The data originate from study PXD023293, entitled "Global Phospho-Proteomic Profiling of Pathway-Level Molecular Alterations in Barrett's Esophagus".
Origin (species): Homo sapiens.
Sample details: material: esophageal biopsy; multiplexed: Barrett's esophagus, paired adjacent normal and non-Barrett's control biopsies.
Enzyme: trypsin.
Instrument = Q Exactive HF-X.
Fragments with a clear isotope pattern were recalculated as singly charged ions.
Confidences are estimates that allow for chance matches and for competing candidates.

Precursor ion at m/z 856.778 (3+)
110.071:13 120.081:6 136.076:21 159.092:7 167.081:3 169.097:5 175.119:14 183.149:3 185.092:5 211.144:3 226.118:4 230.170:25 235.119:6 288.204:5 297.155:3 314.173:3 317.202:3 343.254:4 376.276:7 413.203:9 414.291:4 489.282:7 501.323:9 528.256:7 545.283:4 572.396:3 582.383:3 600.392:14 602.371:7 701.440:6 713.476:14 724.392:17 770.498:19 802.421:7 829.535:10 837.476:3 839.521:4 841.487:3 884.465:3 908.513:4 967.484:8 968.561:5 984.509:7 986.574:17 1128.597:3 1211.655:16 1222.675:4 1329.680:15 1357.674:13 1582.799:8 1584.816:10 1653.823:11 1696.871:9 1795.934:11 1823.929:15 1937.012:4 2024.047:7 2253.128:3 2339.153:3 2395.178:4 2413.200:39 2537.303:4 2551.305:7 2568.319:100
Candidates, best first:
#1 (tmt)-SFSNYRPFEPQALGLSPSWR, 0.99
Modifications: a TMT 6/10/11-plex tag on the N-terminus | Formula: C116[13C]4H175N30[15N]O32 | Explained intensity: 52% | Backbone bonds with an ion: 10 of 19 | Protein match: Selenide, water dikinase 2 (SEPHS2, Q99611) | Residues: 31-50 | Measured neutral mass: 2567.312 Da | Residues whose order the peaks leave open: F2-R6, P7-E9, P10-Q11, P17-W19
Labelled peaks:
m/z 120.081: imm. F
m/z 136.076: imm. Y
m/z 159.092: imm. W
m/z 175.119: y1
m/z 230.170: cleaved tag
m/z 297.155: PQA internal
m/z 317.202: b1
m/z 528.256: y4-NH3
m/z 545.283: y4
m/z 802.421: y7
m/z 967.484: b6-NH3
m/z 984.509: b6
m/z 1211.655: y11
m/z 1329.680: a9
m/z 1357.674: b9
m/z 1582.799: b11
m/z 1584.816: y14
m/z 1653.823: b12
m/z 1795.934: a14
m/z 1823.929: b14
m/z 1937.012: b15
m/z 2024.047: b16
m/z 2568.319: precursor